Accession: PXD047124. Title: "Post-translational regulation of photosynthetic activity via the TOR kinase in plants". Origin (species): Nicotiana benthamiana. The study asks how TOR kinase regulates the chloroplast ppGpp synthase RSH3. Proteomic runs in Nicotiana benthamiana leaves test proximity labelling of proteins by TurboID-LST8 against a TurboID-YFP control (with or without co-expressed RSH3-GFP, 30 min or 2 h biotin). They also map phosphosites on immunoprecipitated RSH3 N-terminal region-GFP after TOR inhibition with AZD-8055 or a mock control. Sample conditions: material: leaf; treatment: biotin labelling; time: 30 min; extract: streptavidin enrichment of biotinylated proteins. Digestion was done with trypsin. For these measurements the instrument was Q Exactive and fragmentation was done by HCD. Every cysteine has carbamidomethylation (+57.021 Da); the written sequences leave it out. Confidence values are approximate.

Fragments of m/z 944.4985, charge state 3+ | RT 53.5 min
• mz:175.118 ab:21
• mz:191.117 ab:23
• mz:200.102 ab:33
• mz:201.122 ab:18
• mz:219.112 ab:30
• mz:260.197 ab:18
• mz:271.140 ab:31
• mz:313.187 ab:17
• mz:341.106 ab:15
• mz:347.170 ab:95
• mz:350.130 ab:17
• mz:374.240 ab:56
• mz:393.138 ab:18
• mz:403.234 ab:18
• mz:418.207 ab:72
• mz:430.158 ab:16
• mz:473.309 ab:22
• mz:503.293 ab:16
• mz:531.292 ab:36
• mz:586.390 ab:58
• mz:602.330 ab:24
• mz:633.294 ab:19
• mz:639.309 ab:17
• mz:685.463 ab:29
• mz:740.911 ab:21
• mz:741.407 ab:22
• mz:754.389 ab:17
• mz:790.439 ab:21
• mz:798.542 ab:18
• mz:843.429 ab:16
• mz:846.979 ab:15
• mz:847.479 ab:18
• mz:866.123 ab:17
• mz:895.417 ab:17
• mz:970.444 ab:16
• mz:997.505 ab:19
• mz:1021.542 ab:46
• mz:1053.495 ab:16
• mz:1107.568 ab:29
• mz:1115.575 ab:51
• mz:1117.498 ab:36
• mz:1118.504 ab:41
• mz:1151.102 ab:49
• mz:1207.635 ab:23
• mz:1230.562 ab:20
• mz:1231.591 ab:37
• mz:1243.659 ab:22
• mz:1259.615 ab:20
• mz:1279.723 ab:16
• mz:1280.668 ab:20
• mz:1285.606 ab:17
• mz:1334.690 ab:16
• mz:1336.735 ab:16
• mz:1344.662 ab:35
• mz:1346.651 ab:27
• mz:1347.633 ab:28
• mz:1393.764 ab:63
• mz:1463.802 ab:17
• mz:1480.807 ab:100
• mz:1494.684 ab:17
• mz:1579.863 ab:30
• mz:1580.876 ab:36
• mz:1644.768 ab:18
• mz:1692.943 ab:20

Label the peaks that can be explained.
260.197 [y2], 374.240 [y3], 473.309 [y4], 586.390 [y5], 685.463 [y6], 798.542 [y7], 1279.723 [y11], 1336.735 [y12], 1393.764 [y13], 1480.807 [y14], 740.911 [y14++], 1579.863 [y15], 790.439 [y15++], 1692.943 [y16], 846.979 [y16++], 1021.542 [y19++], 1115.575 [y21++], 1151.102 [y22++], 1207.635 [y23++], 219.112 [b2], 347.170 [b3], 418.207 [b4], 531.292 [b5], 602.330 [b6], 1463.802 [y14-NH3], 1334.690 [b26-NH3++], 191.117 [a2], 503.293 [a5], 200.102 [internal AQ], 271.140 [internal AQA], 313.187 [internal QAL], 350.130 [internal GYE], 741.407 [y14++ iso1], 847.479 [y16++ iso1], 1580.876 [y15 iso1]

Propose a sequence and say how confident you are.
FAQALAGMGYELVSGGTENHLVLVNLK
Probability correct: 99%

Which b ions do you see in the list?
b2, b3, b4, b5 and b6.

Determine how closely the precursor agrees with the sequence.
The calculated m/z is 944.4969, so the error is +1.7 ppm.

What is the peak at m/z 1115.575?
That's y21++ at m/z 1115.575, in other words the last 21 residues (GMGYELVSGGTENHLVLVNLK), charge 2+.

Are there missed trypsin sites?
No missed cleavages.